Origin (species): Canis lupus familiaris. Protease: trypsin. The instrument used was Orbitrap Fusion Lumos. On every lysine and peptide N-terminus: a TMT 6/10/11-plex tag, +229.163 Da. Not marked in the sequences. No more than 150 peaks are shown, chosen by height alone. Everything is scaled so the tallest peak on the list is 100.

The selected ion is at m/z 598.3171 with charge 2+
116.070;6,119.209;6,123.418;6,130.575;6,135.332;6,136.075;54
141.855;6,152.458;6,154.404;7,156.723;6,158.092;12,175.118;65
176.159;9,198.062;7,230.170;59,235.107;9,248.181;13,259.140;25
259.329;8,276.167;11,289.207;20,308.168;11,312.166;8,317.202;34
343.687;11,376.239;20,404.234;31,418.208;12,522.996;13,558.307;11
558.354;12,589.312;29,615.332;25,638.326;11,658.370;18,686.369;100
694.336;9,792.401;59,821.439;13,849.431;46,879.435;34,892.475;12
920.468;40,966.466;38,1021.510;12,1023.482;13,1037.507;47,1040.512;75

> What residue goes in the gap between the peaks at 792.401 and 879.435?
Measured gap 87.034 versus residue mass 87.032: a match to serine (S).

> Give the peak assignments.
175.118  y1
276.167  y2
638.326  y6
792.401  y8
879.435  y9
317.202  b1
404.234  b2
558.307  b4
615.332  b5
686.369  b6
849.431  b7
920.468  b8
1021.510  b9
158.092  y1-NH3
259.140  y2-NH3
289.207  a1
376.239  a2
658.370  a6
821.439  a7
892.475  a8
589.312  precursor-H2O^2
235.107  internal AY
136.075  imm(Y)
230.170  whole tag

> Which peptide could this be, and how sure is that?
SSPGGAYATR
P(correct): 99%

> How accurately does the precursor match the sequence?
Error in ppm: 0.0 (calculated m/z 598.3171).

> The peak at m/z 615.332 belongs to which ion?
That's b5 at m/z 615.332, in other words the first 5 residues (SSPGG), charge 1+.

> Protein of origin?
Vimentin (VIM, A0A8C0N8E3), residues 55 to 64 (shared; other genes: 1).

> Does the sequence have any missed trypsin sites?
None present.